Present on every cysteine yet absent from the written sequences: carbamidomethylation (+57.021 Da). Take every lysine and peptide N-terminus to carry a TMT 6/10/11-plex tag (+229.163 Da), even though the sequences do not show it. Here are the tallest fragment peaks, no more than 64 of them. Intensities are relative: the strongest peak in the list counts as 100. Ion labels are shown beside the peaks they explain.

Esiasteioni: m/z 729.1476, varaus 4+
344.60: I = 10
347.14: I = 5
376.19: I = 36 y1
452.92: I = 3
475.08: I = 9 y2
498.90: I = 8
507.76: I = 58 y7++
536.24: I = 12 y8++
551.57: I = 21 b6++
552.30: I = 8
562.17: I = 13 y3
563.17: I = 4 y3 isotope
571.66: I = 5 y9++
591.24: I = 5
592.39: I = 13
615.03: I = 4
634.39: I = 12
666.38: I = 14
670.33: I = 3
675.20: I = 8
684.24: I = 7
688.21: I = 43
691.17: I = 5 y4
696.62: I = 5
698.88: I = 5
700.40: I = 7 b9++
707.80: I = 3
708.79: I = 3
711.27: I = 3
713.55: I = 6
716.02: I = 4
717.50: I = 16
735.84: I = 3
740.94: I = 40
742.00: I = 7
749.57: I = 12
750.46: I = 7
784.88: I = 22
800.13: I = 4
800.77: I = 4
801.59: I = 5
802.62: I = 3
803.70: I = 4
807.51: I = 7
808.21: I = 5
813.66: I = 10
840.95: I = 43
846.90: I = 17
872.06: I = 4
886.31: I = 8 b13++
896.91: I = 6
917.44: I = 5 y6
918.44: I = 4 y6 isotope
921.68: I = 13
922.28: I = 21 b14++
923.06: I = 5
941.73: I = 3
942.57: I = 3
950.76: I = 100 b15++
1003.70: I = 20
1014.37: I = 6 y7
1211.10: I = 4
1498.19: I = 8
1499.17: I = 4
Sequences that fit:
1. EVSEAKPEASLGDAGPPEESVK (confidence 99%)
Modifications: only the fixed ones; Theoretical neutral mass: 2912.5587 Da; Mass error: +0.9 ppm; Intensity explained: 41%; Protein's organism: Mus musculus; Measured neutral mass: 2912.561 Da; Residues whose order the peaks leave open: E1-K6, P7-A9, S10-D13, P17-E18

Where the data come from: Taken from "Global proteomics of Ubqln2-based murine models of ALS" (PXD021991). Organisms in this study: Homo sapiens and Mus musculus. The sample: material: hippocampus; tmt channels: Ubqln2 knockout and wild type littermates mixed; method: TMT10-plex SPS-MS3, Orbitrap Fusion; fraction: 7. Peptides were generated by digestion with trypsin. Fragment ions were generated by CID. Fragment tolerance: 0.5 m/z.